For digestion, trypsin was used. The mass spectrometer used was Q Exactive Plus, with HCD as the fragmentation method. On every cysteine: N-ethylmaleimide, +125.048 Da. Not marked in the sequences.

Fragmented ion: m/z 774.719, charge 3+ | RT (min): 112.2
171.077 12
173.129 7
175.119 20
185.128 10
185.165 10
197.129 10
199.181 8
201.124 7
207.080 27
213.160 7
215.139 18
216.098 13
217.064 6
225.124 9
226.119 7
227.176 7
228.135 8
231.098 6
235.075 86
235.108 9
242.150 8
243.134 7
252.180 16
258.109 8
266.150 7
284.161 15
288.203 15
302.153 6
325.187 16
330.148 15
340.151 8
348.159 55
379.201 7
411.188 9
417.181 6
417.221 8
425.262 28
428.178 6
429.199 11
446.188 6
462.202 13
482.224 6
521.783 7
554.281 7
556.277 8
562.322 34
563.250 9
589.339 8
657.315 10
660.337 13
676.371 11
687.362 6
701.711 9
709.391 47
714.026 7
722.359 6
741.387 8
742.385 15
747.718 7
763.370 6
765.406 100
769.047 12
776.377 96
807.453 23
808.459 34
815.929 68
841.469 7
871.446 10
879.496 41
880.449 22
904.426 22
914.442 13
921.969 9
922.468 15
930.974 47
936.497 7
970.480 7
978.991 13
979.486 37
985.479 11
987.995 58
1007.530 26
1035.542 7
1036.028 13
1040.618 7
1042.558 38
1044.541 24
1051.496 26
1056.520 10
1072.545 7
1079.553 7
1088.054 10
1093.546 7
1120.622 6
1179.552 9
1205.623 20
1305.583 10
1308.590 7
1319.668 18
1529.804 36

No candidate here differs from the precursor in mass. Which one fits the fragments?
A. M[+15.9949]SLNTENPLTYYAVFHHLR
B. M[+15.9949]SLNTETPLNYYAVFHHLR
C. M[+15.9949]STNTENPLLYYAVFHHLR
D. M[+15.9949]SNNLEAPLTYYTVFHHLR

B fits best. Counting the matched b and y ions gives 20 for A, 24 for B, 13 for C and 9 for D.

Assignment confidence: high
Ion assignments:
ion	m/z
y1	175.119
y2	288.203
y3	425.262
y4	562.322
y5	709.391
y6	808.459
y7	879.496
y8	1042.558
y8++	521.783
y9	1205.623
y10	1319.668
y10++	660.337
y12	1529.804
y12++	765.406
y13++	815.929
y14++	880.449
y15++	930.974
y16++	987.995
y17++	1044.541
y18++	1088.054
b2	235.075
b3	348.159
b4	462.202
b5	563.250
y14-H2O++	871.446
y15-H2O++	921.969
y15-NH3++	922.468
y16-H2O++	978.991
y16-NH3++	979.486
y17-H2O++	1035.542
y17-NH3++	1036.028
b2-CH4SO	171.077
b2-H2O	217.064
b3-CH4SO	284.161
b3-H2O	330.148
a2	207.080
precursor-NH3+++	769.047
SL-CO internal	173.129
SL internal	201.124
NT internal	216.098
LN internal	228.135
TE internal	231.098
YA internal	235.108
PLN internal	325.187
TETP internal	429.199
NTET internal	446.188